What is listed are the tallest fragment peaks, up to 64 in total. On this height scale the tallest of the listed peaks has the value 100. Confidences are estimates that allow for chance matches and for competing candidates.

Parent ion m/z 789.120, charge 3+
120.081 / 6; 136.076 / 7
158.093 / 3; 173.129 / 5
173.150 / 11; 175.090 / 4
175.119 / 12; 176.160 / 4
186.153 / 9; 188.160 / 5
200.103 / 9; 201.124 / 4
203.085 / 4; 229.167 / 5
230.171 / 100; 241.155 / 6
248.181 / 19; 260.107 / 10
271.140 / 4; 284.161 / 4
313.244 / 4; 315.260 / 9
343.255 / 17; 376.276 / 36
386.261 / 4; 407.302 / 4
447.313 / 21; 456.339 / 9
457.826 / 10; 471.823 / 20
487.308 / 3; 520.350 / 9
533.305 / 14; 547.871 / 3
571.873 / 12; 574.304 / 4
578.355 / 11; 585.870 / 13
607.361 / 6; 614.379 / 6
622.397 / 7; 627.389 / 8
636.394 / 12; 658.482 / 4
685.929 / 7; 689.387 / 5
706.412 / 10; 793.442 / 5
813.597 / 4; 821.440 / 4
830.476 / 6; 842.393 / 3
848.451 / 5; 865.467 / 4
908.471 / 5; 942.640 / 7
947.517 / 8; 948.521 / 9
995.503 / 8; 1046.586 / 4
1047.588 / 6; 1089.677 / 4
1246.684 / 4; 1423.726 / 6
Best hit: [TMT6plex]-LLK[TMT6plex]EPMTVSSDQMAK[TMT6plex]
Match confidence: near certain
Molecular formula: C95[13C]12H184N21[15N]3O30S2
Calculated mass: 2364.3365 Da
Bond coverage: 14 of 14
Species: Mus musculus
Neutral mass: 2364.338 Da
Peak assignments:
- tag ion, 230.171
- a1, 315.260
- b1, 343.255
- y1, 376.276
- b3++, 407.302
- y2, 447.313
- b2, 456.339
- b4++, 471.823
- b5++, 520.350
- y3, 578.355
- b6++, 585.870
- b7-H2O++, 627.389
- b7++, 636.394
- b8++, 685.929
- y4-NH3, 689.387
- y4, 706.412
- b3, 813.597
- y5, 821.440
- b11++, 830.476
- y6, 908.471
- b4, 942.640
- y7, 995.503
- y11, 1423.726

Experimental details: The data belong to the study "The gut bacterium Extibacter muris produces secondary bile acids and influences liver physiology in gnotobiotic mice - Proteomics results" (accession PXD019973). The material is from Mus musculus. Mice were colonized from birth with the minimal microbiota Oligo-MM with or without Extibacter muris and fed a low-fat or high-fat diet for eight weeks. Liver proteomes were measured by TMT-labelled untargeted proteomics to assess the effect of E. muris colonization. Experimental condition: material: liver. Peptides were generated by digestion with trypsin. Acquisition instrument: Q Exactive HF.